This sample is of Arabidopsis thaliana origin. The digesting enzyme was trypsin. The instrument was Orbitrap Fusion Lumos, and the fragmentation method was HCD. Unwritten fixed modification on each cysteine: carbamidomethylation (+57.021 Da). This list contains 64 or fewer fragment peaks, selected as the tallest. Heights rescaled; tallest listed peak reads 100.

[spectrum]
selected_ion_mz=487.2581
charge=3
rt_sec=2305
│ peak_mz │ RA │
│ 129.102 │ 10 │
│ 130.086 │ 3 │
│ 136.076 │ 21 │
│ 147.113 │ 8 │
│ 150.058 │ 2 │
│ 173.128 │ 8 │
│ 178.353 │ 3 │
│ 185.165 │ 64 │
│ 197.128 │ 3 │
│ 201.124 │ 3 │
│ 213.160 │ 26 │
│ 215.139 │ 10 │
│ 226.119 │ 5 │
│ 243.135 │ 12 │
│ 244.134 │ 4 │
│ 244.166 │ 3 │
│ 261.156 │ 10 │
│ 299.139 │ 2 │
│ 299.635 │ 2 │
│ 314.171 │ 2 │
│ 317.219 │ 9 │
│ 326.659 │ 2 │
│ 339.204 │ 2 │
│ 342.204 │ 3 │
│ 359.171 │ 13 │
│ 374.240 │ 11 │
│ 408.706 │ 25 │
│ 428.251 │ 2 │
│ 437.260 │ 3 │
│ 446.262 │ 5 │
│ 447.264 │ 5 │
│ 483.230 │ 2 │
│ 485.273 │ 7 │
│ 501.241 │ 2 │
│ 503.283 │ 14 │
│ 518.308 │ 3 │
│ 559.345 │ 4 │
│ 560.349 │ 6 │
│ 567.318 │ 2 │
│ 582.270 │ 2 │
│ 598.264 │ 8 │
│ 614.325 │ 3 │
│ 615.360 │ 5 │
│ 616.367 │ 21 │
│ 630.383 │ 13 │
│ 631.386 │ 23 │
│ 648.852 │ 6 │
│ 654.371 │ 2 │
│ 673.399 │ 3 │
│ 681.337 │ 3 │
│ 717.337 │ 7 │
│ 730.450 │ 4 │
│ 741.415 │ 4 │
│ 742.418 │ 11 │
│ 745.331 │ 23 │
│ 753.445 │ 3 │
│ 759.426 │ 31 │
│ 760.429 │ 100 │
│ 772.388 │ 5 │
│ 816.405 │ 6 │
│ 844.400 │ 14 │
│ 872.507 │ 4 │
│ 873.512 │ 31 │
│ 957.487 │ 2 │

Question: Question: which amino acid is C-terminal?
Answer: That is lysine (K).

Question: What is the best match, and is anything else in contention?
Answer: YYRDFVLELNK [0.99]

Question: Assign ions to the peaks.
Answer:
- y1-18, 129.102
- y1-17, 130.086
- Y immonium, 136.076
- y1, 147.113
- y2, 261.156
- a2, 299.139
- b4^2+, 299.635
- y3, 374.240
- y4-18, 485.273
- y4, 503.283
- y9^2+, 567.318
- YRDF internal, 582.270
- b4, 598.264
- y5, 616.367
- y10^2+, 648.852
- a5, 717.337
- b5, 745.331
- a6, 816.405
- b6, 844.400
- b7, 957.487
Looks chimeric with: VLEALEGLK [z=2] - b2 213.160, y3 317.219, b3 342.204, y4 446.262, y5 559.345, y6 630.383, y7 759.426, y8 872.507